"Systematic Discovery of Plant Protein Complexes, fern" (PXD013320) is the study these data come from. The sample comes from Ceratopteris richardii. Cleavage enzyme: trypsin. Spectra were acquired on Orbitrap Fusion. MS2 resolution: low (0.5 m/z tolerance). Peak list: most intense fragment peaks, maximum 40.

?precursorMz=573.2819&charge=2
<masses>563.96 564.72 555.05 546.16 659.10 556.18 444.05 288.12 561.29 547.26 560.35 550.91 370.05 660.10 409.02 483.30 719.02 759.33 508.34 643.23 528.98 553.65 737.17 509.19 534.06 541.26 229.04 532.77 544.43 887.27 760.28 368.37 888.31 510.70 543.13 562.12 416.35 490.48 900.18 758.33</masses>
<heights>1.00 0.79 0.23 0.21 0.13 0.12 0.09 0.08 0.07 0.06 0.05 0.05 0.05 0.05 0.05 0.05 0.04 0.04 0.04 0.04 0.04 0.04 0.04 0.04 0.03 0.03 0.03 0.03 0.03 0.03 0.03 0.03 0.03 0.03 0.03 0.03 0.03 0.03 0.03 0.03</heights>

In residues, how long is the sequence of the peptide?
It has 9 residues.

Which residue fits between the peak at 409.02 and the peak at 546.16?
Spacing 137.14 -> histidine (H), residue mass 137.06.

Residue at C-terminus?
Arginine, written R.

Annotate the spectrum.
y2-17 229.04 | b3-18 370.05 | y3 409.02 | y7^2 444.05 | y4 546.16 | y4+i 547.26 | prec-18^2 563.96 | y5 659.10 | y5+i 660.10 | b6 737.17 | y6 758.33 | y7 887.27 | b7 900.18

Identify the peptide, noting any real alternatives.
EEEVLHYAR (almost certain, 99%)

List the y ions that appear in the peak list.
y3, y4, y5, y6 and y7.

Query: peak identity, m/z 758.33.
The ion observed at m/z 758.33 is y6. It represents the last 6 residues (VLHYAR), charge 1+.

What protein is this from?
ATP citrate synthase (KP509_16G069100, A0A8T2SZP0), residues 324 to 332; the same sequence is also encoded elsewhere (other genes: 2).

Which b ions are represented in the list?
b6 and b7.